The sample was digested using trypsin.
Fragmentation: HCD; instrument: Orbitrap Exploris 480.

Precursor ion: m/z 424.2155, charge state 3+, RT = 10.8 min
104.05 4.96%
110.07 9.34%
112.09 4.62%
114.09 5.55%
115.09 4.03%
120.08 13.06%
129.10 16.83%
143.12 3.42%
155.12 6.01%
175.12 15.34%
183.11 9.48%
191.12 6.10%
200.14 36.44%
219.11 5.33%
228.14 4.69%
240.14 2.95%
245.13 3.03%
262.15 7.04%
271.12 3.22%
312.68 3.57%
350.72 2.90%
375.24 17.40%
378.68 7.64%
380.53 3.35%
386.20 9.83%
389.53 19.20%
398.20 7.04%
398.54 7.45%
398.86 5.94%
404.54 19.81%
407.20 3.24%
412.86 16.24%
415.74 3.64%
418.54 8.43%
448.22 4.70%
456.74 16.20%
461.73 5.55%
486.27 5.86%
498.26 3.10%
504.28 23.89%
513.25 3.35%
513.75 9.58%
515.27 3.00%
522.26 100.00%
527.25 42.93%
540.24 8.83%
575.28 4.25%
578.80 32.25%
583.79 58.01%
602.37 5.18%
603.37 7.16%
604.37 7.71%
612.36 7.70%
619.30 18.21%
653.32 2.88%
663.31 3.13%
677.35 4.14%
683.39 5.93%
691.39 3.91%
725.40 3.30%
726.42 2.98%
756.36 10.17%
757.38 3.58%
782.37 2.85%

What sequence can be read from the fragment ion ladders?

Precursor: m/z 424.2155; charge: 3+; neutral mass: 1269.625 Da.

The y ions, taken from the C-terminus, build up from water plus a proton (19.018):
y1 175.12: +156.10 = R
y2 262.15: +87.03 = S
y3 375.24: +113.09 = L/I
y4 504.28: +129.04 = E
y5 619.30: +115.02 = D
y6 756.36: +137.06 = H
Whole peptide (MH+) minus the last y ion: 514.27 = residues left unassigned

The b ions, taken from the N-terminus, build up from a proton (1.007):
b2 228.14: +227.13 = possibly A + R, or L/I + N, or Q + V
b4 515.27: +287.13 = possibly M + R, or T + W

Putting the steps together: <gap 227.13><gap 287.13>HDELSR. This is not a full sequence. Each L may be isoleucine.

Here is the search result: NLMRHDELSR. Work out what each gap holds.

NL weighs 227.127, for the gap of 227.13.
MR weighs 287.142, for the gap of 287.13.
Whole peptide: calculated 1269.625 Da, measured 1269.625.

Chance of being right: 99%
Fragment annotation: 104.05 is imm(M); 110.07 is imm(H); 112.09 is imm(R-NH3); 175.12 is y1; 200.14 is a2; 228.14 is b2; 245.13 is y2-NH3; 262.15 is y2; 375.24 is y3; 378.68 is y6^2+; 386.20 is y9^3+; 418.54 is precursor-NH3^3+; 448.22 is y7-NH3^2+; 456.74 is y7^2+; 486.27 is y4-H2O; 504.28 is y4; 513.25 is y8-H2O^2+; 513.75 is y8-NH3^2+; 515.27 is b4; 522.26 is y8^2+; 540.24 is internal MRHD; 578.80 is y9^2+; 619.30 is y5; 756.36 is y6